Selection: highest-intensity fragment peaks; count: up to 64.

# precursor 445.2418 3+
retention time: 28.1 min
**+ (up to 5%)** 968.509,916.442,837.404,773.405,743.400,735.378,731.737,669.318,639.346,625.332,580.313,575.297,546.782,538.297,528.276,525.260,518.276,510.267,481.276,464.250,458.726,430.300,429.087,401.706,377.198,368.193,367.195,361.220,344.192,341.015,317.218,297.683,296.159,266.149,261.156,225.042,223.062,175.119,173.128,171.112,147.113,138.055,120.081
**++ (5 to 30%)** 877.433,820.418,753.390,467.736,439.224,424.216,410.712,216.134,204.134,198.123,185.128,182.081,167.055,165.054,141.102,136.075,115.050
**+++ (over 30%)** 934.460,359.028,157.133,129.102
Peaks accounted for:
182.081 y1
424.216 y2
525.260 y3
669.318 y5
837.404 y7
934.460 y8
467.736 y8²⁺
575.297 y10²⁺
185.128 b2
297.683 b6²⁺
916.442 y8-H2O
458.726 y8-H2O²⁺
157.133 a2
198.123 int. SK-H2O
216.134 int. SK
266.149 int. PPA
344.192 int. TK[+114.0429]
136.075 imm. Y
Top candidate: AISKPPAGSTK[+114.0429]Y [near certain]
Formula: C59H96N16O19 | Intensity explained: 49% | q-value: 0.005 | Protein: Proto-oncogene vav (Vav1, P27870) | Location: 772-783 | Cleavage: one end was not made by the enzyme

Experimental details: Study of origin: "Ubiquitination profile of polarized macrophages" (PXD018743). Biological source: Mus musculus. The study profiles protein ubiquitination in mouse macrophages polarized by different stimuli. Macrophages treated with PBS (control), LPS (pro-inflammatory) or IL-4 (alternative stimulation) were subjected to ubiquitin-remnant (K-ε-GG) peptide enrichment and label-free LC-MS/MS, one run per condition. Cleavage enzyme: trypsin. Instrument: Q Exactive; fragmentation: HCD.